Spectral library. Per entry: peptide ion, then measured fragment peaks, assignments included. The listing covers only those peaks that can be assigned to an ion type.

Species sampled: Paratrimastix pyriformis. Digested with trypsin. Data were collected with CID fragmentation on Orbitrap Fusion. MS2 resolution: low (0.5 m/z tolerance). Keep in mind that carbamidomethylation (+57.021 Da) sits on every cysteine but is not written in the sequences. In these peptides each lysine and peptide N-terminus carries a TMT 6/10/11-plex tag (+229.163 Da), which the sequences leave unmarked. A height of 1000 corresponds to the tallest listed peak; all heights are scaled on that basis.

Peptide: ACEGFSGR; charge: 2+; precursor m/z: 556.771
175.26   73 "y1"
215.19   76 "y2-NH3"
273.22   136 "a1"
301.16   192 "b1"
319.14   74 "y3"
433.13   91 "a2"
461.25   178 "b2"
523.16   998 "y5"
524.26   186 "y5 isotope"
547.84   1000 "precursor-H2O^2+"
562.23   147 "a3"
590.16   689 "b3"
647.21   341 "b4"
652.20   144 "y6"
794.30   555 "b5"
812.32   416 "y7"
881.48   334 "b6"
938.25   424 "b7"
Match confidence: 99%

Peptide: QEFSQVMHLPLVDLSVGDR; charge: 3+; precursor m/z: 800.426
606.38   46 "a3"
608.76   716 "b8^2+"
634.28   29 "b3"
646.25   127 "y6"
647.39   45 "y6 isotope"
665.57   1000 "b9^2+"
714.04   30 "b10^2+"
743.36   98 "y7-H2O"
770.52   41 "b11^2+"
849.37   54 "b5"
850.18   35 "b5 isotope"
877.95   98 "b13^2+"
948.60   112 "b6"
949.43   41 "b6 isotope"
1070.62   832 "y10"
1079.58   276 "b7"
1080.50   172 "b7 isotope"
1183.79   87 "y11"
1184.73   65 "y11 isotope"
1320.94   30 "y12"
Match confidence: 99%

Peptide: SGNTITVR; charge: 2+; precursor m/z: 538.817
158.04   44 "y1-NH3"
175.08   286 "y1"
257.20   86 "y2-NH3"
274.20   53 "y2"
317.26   56 "b1"
358.14   109 "y3-NH3"
374.12   31 "b2"
375.21   77 "y3"
488.25   146 "b3 or y4"
529.87   1000 "precursor-H2O^2+"
561.27   41 "a4"
589.28   385 "y5"
702.29   488 "b5"
760.42   176 "y7"
785.35   205 "b6-H2O"
803.38   518 "b6"
804.52   43 "b6 isotope"
902.55   385 "b7"
Match confidence: 99%

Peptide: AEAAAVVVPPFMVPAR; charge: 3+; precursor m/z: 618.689
343.24   27 "y3"
371.64   118 "b6^2+"
421.30   626 "b7^2+"
457.84   1000 "y8^2+"
470.85   740 "b8^2+"
473.26   154 "a3"
507.32   76 "y9^2+"
519.33   24 "b9^2+"
556.97   22 "y10^2+"
572.25   29 "b4"
643.34   65 "b5"
644.37   15 "b5 isotope"
742.35   150 "b6"
743.38   30 "b6 isotope"
756.42   23 "b13^2+"
817.40   33 "y7"
841.55   143 "b7"
914.75   831 "y8"
940.78   385 "b8"
1013.53   50 "y9"
1014.46   15 "y9 isotope"
Match confidence: 99%

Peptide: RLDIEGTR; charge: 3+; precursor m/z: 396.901
175.18   44 "y1"
193.70   24 "b1^2+"
259.10   84 "y2-NH3"
307.75   1000 "b3^2+"
333.24   136 "y3"
364.30   30 "b4^2+"
390.82   125 "precursor-H2O^3+"
428.73   69 "b5^2+"
444.16   25 "y4-H2O"
457.21   51 "b6^2+"
462.19   100 "y4"
463.20   12 "y4 isotope"
498.89   64 "b7-H2O^2+"
507.87   106 "b7^2+"
575.24   325 "y5"
576.38   45 "y5 isotope"
597.29   79 "b3-NH3"
598.30   15 "b3-NH3 isotope"
710.36   23 "b4-NH3"
Match confidence: 99%

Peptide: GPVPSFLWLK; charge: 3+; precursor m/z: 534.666
159.06   93 "immonium W"
338.22   148 "y3^2+"
376.23   728 "y1"
377.14   103 "y1 isotope"
394.89   58 "y4^2+"
398.86   128 "b6-H2O^2+"
407.79   57 "b6^2+"
464.28   448 "b7^2+"
468.52   23 "y5^2+"
483.29   77 "b3"
484.27   18 "b3 isotope"
489.30   489 "y2"
490.27   79 "y2 isotope"
557.40   771 "b8^2+"
613.92   1000 "b9^2+"
667.38   16 "b5"
675.53   316 "y3"
814.49   130 "b6"
815.51   13 "b6 isotope"
927.52   260 "b7"
928.58   83 "b7 isotope"
Match confidence: 99%